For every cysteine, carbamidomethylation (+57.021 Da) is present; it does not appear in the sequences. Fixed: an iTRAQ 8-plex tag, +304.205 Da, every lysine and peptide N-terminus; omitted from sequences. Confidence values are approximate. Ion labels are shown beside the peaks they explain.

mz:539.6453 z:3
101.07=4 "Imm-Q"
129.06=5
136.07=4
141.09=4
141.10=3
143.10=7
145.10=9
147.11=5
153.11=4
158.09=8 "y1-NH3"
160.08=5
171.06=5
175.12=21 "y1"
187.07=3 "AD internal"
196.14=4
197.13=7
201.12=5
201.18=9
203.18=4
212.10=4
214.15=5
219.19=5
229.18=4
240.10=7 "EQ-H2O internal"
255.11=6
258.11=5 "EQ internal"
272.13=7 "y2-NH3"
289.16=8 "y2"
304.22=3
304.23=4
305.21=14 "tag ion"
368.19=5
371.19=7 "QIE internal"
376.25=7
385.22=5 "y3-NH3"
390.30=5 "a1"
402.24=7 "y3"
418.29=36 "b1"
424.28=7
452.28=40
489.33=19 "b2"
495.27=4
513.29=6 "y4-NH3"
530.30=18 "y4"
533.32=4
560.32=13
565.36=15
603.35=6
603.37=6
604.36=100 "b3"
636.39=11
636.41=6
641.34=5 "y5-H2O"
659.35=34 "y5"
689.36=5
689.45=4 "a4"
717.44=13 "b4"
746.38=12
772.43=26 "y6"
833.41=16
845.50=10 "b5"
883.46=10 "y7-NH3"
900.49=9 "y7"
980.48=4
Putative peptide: LADIQIEQLNR
Reliability: 99%
PTMs: only the fixed ones; Chemical formula: C63[13C]7H121N20[15N]O22; Calculated mass: 1615.9200 Da; Error: -3.7 ppm; Share of listed intensity explained: 59%; Backbone bonds with an ion: 10 of 10; From protein: Prefoldin subunit 1 (Pfdn1, Q9CWM4); Location: 29-39
Further peaks fit a co-eluting peptide: FIAFSGEGQSLR [z=3] - y5 = 560.32 | b2 = 565.36 | y6 = 689.36 | y7 = 746.38 | y8 = 833.41 | y9 = 980.48

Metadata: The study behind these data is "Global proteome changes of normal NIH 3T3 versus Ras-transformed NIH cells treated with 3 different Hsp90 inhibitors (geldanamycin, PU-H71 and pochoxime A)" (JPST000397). The sample comes from Mus musculus. Digestion was done with trypsin. What were the spectra measured on? TripleTOF 5600.